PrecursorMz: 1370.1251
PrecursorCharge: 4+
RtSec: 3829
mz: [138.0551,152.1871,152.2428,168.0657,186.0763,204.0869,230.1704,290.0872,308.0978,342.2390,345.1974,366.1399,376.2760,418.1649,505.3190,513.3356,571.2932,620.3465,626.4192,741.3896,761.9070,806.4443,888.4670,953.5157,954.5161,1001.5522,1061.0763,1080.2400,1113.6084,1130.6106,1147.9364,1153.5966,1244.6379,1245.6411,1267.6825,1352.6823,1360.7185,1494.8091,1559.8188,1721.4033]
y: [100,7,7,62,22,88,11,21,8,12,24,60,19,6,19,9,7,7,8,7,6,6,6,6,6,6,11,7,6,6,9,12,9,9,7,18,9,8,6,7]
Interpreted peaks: 138.0551 oxonium HexNAc fragment, 204.0869 oxonium HexNAc, 168.0657 oxonium HexNAc-2H2O, 366.1399 oxonium HexHexNAc, 186.0763 oxonium HexNAc-H2O, 290.0872 oxonium NeuGc-H2O, 376.2760 y1, 230.1704 tag ion, 513.3356 y2, 1147.9364 Y1+++, 626.4192 y3, 308.0978 oxonium NeuGc, 1721.4033 Y1++, 1080.2400 Y0+++, 761.9070 b12++, 1113.6084 y8
Leading candidate: [+229.1629]-GDTHTQILEGLQFN[+2236.7623]LTQTAEADIHK[+229.1629] at M+2
Confidence in the match: 90%
PTMs: a TMT 6/10/11-plex tag on the N-terminus, an N-glycan of composition HexNAc4Hex5NeuGc2 on N14 and a TMT 6/10/11-plex tag on K25; Molecular formula: C220[13C]8H366N42[15N]2O109; Intensity explained: 66%; Backbone bonds with an ion: 5 of 24; Protein: Serpina1 DOM-7 (Serpina1d, A0A2P9DUN6); Protein's organism: Mus musculus; Order not fixed by the main ion series: G1-Q12, F13-Q17, T18-D22

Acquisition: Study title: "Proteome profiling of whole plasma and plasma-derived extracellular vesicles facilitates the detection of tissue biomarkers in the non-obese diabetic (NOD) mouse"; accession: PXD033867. Sampled organism(s): Mus musculus. Plasma depleted of albumin, transferrin and IgG, TMT 10-plex labelled, peptides fractionated by HiRIEF (IPG 3-10), then LC-MS/MS on Q Exactive HF. Experimental condition: strain: NOD; fraction: HiRIEF fraction 02. Enzyme used for proteolysis: trypsin. The spectra come from Q Exactive HF, and fragmentation was by HCD.